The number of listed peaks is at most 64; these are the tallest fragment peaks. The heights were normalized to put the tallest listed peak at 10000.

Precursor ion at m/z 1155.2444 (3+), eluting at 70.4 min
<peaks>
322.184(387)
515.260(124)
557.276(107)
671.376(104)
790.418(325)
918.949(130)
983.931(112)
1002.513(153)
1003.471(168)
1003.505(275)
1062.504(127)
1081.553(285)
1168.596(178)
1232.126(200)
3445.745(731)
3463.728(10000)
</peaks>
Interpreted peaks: 322.184 = y2; 790.418 = y7; 1002.513 = y9; 557.276 = y10-NH3^2; 515.260 = b5-H2O; 1003.471 = b19-NH3^2; 3463.728 = precursor
Sequence: TNGIFQTQADIDNYKNAAGVVIQPN[Deamidated]AKPGDFR
Assignment confidence: 0.25
Lower-ranked matches: TNGIFQTQADIDNYKN[Deamidated]AAGVVIQPNAKPGDFR [0.05]; TNGIFQTQADIDN[Deamidated]YKNAAGVVIQPNAKPGDFR [0.05]
Positional isomers that this scan does not fully resolve.
Measured neutral mass: 3462.711 Da

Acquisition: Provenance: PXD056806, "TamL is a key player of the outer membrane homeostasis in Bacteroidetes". organism=Flavobacterium johnsoniae. Sample conditions: medium: CYE medium. Proteins were digested with trypsin. Acquired on timsTOF Pro.